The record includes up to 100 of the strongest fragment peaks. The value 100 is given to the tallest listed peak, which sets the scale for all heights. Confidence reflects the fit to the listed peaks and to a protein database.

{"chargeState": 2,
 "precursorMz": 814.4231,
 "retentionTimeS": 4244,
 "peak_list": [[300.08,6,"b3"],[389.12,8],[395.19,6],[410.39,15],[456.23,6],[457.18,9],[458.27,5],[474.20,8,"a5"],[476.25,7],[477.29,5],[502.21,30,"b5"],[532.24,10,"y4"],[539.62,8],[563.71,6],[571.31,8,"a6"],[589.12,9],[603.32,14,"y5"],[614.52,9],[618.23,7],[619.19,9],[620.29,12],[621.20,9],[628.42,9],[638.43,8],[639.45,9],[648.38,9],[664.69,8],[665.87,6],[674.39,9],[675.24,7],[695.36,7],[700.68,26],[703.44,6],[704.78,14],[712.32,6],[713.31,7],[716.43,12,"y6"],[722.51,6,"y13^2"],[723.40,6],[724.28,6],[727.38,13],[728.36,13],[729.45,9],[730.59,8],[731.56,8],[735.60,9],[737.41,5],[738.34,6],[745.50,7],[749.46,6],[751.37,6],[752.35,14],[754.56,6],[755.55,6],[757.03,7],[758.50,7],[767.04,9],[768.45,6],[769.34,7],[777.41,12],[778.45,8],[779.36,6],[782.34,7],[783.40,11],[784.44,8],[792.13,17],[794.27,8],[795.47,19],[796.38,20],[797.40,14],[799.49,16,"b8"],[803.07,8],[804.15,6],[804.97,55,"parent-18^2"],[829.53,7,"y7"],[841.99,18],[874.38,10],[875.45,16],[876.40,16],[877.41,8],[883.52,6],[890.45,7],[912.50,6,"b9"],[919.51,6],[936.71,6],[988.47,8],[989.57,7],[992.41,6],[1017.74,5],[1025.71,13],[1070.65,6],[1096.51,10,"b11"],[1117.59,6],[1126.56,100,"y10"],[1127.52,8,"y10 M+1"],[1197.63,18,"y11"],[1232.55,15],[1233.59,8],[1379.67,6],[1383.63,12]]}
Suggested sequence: ALDMAPAELIAEVER - confident
Elemental formula: C70H118N18O24S
Monoisotopic mass: 1626.8287 Da
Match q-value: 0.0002

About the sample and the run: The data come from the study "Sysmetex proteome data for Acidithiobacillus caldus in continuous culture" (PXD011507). This one is from Acidithiobacillus caldus. The sample: strain: DSM 8584; genome: GCF_000175575.2; setting: axenic continuous culture, 38 °C; medium: Mackintosh basal salt medium with 5 mM potassium tetrathionate, pH 2.0. Protease: trypsin. The spectra come from LTQ Orbitrap Elite, and fragmentation was by CID. The fragment scans are low resolution (about ±0.5 m/z).